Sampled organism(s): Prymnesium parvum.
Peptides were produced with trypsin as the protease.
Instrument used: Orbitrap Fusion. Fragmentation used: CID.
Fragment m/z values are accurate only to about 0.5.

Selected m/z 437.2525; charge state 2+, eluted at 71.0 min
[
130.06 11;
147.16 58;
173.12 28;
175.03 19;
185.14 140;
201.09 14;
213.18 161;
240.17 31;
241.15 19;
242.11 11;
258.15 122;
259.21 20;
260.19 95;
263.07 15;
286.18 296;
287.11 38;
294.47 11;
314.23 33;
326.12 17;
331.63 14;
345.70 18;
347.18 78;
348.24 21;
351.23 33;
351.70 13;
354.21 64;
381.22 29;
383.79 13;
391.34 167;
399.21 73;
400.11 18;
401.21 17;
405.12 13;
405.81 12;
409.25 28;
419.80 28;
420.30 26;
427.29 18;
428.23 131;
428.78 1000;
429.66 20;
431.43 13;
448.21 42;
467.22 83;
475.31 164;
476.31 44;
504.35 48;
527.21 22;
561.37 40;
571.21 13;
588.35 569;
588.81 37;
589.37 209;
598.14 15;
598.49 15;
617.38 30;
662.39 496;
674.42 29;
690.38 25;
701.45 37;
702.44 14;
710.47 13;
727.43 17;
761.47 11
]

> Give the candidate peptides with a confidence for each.
DGILQSLK, probability 99%

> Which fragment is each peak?
147.16 = y1, 260.19 = y2, 347.18 = y3, 475.31 = y4, 588.35 = y5, 701.45 = y6, 351.23 = y6(2+), 173.12 = b2, 286.18 = b3, 399.21 = b4, 527.21 = b5, 381.22 = b4-H2O, 258.15 = a3, 428.23 = precursor-H2O(2+), 400.11 = b4+i, 476.31 = y4+i, 702.44 = y6+i

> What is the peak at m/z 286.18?
m/z: 286.18 | Ion: b3 | Description: the first 3 residues (DGI), charge 1+